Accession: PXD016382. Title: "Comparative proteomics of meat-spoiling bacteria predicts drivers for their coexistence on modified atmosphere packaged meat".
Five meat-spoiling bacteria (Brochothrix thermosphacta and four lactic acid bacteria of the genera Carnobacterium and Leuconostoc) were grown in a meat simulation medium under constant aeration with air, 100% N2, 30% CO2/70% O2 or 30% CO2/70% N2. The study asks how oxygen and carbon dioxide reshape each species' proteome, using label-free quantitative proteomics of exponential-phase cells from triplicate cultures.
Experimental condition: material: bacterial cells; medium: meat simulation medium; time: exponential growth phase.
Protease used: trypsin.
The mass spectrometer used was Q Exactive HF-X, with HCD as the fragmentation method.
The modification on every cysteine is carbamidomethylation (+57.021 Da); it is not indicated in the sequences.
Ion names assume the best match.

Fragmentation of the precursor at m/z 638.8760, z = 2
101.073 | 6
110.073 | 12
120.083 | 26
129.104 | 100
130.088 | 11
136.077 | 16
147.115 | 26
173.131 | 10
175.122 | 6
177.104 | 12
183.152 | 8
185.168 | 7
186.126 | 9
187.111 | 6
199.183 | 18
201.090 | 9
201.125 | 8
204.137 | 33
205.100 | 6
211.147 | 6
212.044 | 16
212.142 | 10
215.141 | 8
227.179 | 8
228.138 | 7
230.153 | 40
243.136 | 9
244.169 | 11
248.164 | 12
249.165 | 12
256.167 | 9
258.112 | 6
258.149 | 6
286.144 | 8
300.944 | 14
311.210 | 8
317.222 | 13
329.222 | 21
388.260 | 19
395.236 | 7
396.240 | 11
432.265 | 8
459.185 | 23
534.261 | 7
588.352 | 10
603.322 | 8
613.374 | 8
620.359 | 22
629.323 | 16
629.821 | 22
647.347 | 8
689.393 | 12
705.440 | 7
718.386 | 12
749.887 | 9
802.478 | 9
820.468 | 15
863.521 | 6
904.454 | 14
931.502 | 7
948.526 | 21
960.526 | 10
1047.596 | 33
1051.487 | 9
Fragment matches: 147.115: y1 +K | 204.137: y2 +G | 317.222: y3 +I | 388.260: y4 +A | 705.440: y7 +AFV | 820.468: y8 +D | 948.526: y9 +Q | 1047.596: y10 +V | 588.352: y11++ +K | 230.153: b2 +TK | 329.222: b3 +V | 960.526: b9 | 129.104: y1-H2O | 130.088: y1-NH3 | 186.126: y2-H2O | 187.111: y2-NH3 | 931.502: y9-NH3 | 212.142: b2-H2O | 311.210: b3-H2O | 101.073: imm. Q | 120.083: imm. F
Likeliest peptide: TKVQDAFVAIGK
Est. probability: 0.99
Formula: C58H97N15O17; Theoretical neutral mass: 1275.7187 Da; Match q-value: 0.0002; Protein match: Phosphate/phosphite/phosphonate ABC transporter substrate-binding protein (RAK27_02665, A0AAW9JMC6); Location: 261-272; Organism: Carnobacterium maltaromaticum